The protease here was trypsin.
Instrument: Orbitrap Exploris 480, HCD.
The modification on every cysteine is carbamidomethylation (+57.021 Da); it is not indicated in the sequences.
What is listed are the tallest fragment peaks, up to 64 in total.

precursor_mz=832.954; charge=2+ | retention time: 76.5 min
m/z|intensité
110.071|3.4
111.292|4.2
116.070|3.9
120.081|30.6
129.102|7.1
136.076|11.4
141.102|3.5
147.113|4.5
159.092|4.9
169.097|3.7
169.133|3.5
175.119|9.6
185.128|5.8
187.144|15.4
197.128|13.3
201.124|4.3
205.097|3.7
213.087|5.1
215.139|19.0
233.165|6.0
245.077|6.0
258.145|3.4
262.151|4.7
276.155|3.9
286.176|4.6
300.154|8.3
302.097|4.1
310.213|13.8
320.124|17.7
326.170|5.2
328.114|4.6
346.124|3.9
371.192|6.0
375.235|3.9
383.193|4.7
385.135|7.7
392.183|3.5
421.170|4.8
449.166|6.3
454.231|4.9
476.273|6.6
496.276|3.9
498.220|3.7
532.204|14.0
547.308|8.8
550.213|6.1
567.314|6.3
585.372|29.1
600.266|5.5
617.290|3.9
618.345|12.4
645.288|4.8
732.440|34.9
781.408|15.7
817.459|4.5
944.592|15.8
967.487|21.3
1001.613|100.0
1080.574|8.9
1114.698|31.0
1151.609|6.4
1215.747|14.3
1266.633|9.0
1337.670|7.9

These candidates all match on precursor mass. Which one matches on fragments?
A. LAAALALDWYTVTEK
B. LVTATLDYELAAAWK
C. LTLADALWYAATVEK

C
Matched ions (b and y): 4 for A, 1 for B and 12 for C.

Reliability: 90%
Interpreted peaks: y1-H2O = 129.102; Imm-Y = 136.076; y1 = 147.113; Imm-W = 159.092; a2 = 187.144; b2-H2O = 197.128; b2 = 215.139; y2-H2O = 258.145; y2 = 276.155; int. TLA = 286.176; int. LAD = 300.154; b3-H2O = 310.213; int. LADA = 371.192; y4 = 476.273; b5-H2O = 496.276; y5 = 547.308; b6-H2O = 567.314; y6 = 618.345; y7 = 781.408; y8 = 967.487; y9 = 1080.574; y10 = 1151.609; y11 = 1266.633; y12 = 1337.670